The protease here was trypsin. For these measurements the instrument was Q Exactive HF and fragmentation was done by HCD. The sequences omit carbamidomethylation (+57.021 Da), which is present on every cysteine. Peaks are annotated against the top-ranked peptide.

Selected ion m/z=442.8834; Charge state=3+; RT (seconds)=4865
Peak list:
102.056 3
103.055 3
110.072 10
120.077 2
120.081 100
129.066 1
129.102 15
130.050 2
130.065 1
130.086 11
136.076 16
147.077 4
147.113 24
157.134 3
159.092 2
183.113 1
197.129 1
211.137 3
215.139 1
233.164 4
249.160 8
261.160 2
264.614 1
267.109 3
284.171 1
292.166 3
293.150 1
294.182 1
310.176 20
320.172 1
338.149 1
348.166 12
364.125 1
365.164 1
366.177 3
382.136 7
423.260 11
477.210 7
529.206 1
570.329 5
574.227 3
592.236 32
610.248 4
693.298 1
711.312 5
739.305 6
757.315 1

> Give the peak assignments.
147.11 (y1) | 310.18 (y2) | 423.26 (y3) | 570.33 (y4) | 366.18 (b3) | 610.25 (b5) | 757.32 (b6) | 129.10 (y1-H2O) | 130.09 (y1-NH3) | 292.17 (y2-H2O) | 293.15 (y2-NH3) | 147.08 (y2-NH3++) | 348.17 (b3-H2O) | 477.21 (b4-H2O) | 592.24 (b5-H2O) | 739.31 (b6-H2O) | 102.06 (a1) | 233.16 (int. FL-CO) | 261.16 (int. FL) | 267.11 (int. HE) | 364.13 (int. HED-H2O) | 382.14 (int. HED) | 529.21 (int. HEDF) | 110.07 (immonium H) | 120.08 (immonium F) | 136.08 (immonium Y)

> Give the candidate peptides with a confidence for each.
EVHEDFFLYK [almost certain]